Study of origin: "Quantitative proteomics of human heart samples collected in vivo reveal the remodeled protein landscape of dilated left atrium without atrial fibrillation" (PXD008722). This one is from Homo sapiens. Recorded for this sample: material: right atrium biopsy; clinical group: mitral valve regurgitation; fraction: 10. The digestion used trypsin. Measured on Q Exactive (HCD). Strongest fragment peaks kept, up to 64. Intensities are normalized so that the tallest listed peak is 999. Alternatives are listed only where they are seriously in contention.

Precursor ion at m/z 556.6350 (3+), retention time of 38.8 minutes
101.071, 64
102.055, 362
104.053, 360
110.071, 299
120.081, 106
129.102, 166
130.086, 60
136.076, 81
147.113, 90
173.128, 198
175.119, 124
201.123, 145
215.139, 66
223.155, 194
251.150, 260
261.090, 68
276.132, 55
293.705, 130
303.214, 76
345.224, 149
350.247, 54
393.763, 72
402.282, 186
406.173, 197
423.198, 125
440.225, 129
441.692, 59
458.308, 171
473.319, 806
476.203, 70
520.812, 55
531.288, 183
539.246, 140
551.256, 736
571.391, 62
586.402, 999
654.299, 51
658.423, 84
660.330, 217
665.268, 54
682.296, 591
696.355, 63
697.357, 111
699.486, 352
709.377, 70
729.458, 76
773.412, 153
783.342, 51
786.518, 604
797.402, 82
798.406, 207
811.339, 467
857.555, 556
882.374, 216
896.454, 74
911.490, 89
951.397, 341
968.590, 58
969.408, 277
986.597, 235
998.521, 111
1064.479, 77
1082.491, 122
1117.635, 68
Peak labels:
147.11 → y1 +K
303.21 → y2 +R
402.28 → y3 +V
473.32 → y4 +A
586.40 → y5 +L
293.71 → y5^2+
699.49 → y6 +L
350.25 → y6^2+
786.52 → y7 +S
393.76 → y7^2+
857.56 → y8 +A
986.60 → y9 +E
1117.64 → y10 +M
709.38 → y13^2+ +GDQ
251.15 → b2 +HL
423.20 → b4 +GD
551.26 → b5 +Q
276.13 → b5^2+
682.30 → b6 +M
811.34 → b7 +E
406.17 → b7^2+
882.37 → b8 +A
441.69 → b8^2+
969.41 → b9 +S
1082.49 → b10 +L
129.10 → y1-H2O
130.09 → y1-NH3
968.59 → y9-H2O
665.27 → b6-NH3
951.40 → b9-H2O
476.20 → b9-H2O^2+
1064.48 → b10-H2O
223.16 → a2
654.30 → a6
783.34 → a7
173.13 → internal SL-CO
201.12 → internal SL
261.09 → internal ME
101.07 → immonium Q
102.06 → immonium E
104.05 → immonium M
110.07 → immonium H
Rank 1: HLGDQMEASLLAVRK
Confidence in the match: 99%
Molecular formula: C71H122N22O22S; Calculated mass: 1666.8825 Da; Explained intensity: 80%; Protein: FYVE and coiled-coil domain-containing protein 1 (FYCO1, Q9BQS8); Residues the ladder does not order: H1-L2, G3-D4